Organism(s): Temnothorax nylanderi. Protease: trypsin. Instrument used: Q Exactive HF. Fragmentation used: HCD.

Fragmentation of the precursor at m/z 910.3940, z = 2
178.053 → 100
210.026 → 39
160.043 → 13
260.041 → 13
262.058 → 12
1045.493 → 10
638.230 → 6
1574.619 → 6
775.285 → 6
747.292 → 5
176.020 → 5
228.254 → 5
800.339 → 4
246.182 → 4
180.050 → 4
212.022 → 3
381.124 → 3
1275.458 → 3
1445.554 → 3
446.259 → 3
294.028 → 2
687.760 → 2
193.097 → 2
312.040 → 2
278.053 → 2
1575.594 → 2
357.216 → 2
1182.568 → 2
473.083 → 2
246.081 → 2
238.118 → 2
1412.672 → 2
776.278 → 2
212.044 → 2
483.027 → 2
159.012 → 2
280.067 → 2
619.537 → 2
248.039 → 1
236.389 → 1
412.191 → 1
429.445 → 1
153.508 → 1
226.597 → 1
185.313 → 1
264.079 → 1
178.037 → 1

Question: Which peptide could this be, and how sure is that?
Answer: [+57.0215]-YC[+57.0215]QEHPC[+57.0215]ENVAEVK
Assignment confidence: 90%

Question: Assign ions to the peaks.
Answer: 193.097 -> a1 | 246.182 -> y2 | 357.216 -> y3-18 | 381.124 -> b2 | 446.259 -> y4 | 638.230 -> b4 | 687.760 -> b10(2+) | 747.292 -> a5 | 775.285 -> b5 | 800.339 -> y13(2+) | 1045.493 -> y9 | 1182.568 -> y10 | 1275.458 -> b9 | 1445.554 -> b11 | 1574.619 -> b12

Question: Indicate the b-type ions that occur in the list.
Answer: b2, b4, b5, b9, b10, b11 and b12.

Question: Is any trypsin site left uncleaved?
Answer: None present.